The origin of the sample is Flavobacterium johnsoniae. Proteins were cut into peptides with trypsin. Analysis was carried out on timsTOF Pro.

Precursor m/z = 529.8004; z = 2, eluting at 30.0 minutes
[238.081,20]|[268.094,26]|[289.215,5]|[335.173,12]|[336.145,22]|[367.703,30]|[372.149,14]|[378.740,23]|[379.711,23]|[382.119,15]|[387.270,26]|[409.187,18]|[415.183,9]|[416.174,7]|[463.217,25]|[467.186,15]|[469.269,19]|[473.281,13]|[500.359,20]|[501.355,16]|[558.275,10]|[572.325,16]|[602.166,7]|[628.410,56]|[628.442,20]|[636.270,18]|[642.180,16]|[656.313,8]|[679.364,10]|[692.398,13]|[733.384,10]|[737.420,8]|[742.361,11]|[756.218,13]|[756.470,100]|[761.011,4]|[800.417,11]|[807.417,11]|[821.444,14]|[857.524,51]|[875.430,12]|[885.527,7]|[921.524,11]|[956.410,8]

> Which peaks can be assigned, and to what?
387.27 y3+ +VLR, 500.36 y4+ +L, 628.41 y5+ +Q, 756.47 y6+ +Q, 378.74 y6++, 857.52 y7+ +T

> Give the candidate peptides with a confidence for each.
* NSTQQLVLR [99%]

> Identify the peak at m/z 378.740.
Assignment for m/z 378.740: y6++, i.e. the last 6 residues (QQLVLR), charge 2+.

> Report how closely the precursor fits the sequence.
Calculated m/z: 529.8013; error: -1.7 ppm.

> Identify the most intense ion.
The ion y6+ gives the peak at m/z 756.470; it corresponds to the last 6 residues (QQLVLR), charge 1+.